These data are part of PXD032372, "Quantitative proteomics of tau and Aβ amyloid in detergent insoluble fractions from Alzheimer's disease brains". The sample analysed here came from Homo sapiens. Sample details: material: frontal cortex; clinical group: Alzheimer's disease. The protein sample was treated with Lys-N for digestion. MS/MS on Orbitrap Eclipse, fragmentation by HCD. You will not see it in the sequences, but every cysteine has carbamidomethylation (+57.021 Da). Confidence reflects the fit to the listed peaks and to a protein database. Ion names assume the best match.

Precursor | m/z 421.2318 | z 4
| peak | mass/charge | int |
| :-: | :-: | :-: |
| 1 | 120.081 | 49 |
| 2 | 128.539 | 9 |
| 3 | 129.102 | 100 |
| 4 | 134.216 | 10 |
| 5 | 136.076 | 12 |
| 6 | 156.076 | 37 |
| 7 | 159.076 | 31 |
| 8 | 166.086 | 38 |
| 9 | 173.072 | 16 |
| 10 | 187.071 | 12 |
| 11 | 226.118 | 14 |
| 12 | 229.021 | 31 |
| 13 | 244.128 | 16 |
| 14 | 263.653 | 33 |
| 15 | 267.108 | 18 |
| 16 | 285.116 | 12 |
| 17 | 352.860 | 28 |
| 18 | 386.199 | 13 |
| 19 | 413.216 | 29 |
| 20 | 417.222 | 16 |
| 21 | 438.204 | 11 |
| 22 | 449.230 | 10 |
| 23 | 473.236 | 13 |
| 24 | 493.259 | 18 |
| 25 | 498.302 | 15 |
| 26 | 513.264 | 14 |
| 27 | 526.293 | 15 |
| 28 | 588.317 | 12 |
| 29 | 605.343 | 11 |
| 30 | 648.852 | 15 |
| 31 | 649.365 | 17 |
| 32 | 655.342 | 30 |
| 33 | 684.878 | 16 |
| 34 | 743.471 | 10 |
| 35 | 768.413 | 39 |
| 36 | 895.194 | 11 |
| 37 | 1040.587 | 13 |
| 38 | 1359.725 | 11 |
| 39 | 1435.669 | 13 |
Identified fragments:
156.076 → y1 +H
285.116 → y2 +E
413.216 → y3 +K
526.293 → y4 +L
263.653 → y4(2+)
655.342 → y5 +E
768.413 → y6 +L
498.302 → y8(2+) +KV
605.343 → y10(2+) +VD
648.852 → y11(2+) +S
244.128 → b2 +KD
386.199 → b4 +AA
473.236 → b5 +S
267.108 → y2-H2O
226.118 → b2-H2O
449.230 → b9-NH3(2+)
Interpretation: KDAASVDKVLELKEH, high, 99%
Mods: none
Chemical formula: C73H124N20O25
Monoisotopic mass: 1680.9046 Da
Precursor mass error: -3.9 ppm
Intensity explained: 39%
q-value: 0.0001